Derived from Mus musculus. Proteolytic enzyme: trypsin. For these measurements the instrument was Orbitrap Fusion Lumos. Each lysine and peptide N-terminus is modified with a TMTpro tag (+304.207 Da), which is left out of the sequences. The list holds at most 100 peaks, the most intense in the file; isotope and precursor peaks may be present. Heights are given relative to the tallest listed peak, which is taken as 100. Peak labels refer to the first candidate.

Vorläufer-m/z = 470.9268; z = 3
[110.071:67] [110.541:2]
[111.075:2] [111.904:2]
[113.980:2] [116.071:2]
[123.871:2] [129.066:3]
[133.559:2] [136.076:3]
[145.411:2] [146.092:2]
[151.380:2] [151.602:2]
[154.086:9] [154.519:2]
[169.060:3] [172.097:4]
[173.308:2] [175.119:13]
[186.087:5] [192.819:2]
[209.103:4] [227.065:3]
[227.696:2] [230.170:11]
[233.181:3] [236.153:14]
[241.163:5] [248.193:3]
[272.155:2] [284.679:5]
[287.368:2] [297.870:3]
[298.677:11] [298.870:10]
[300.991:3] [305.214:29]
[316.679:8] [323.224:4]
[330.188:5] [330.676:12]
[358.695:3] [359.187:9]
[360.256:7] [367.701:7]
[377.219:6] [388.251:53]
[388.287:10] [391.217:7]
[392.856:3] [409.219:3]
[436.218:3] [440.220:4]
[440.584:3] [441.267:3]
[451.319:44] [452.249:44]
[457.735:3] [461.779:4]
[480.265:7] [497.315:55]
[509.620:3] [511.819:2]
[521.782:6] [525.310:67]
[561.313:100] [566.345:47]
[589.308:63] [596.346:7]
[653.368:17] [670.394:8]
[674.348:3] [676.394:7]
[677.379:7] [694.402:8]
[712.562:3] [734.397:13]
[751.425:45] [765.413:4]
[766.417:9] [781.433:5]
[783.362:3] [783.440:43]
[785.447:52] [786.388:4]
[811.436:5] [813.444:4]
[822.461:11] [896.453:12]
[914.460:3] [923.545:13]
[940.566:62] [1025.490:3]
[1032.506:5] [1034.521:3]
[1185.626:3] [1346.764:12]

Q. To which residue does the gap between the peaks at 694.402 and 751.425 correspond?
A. Subtraction gives 57.023, which matches the residue mass of glycine (G) (57.021).

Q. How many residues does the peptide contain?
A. The peptide has 7 residues.

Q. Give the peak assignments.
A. 451.319 = y1 | 566.345 = y2 | 694.402 = y3 | 751.425 = y4 | 822.461 = y5 | 480.265 = y6++ | 452.249 = b1 | 589.308 = b2 | 330.676 = b3++ | 359.187 = b4++ | 676.394 = y3-H2O | 677.379 = y3-NH3 | 734.397 = y4-NH3 | 367.701 = y4-NH3++ | 525.310 = b2-CH4SO | 596.346 = b3-CH4SO | 653.368 = b4-CH4SO | 896.453 = b6-CH4SO | 561.313 = a2 | 129.066 = int. AG | 186.087 = int. GQ | 209.103 = int. HA | 110.071 = H immonium | 305.214 = intact tag | 111.075 = H immonium M+1

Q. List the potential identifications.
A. M(ox)HAGQDK
Posterior probability: 99%

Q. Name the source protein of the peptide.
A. DnaJ homolog subfamily C member 28 (Dnajc28, Q8VCE1), residues 107 to 113.

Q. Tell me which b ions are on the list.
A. b1, b2, b3 and b4.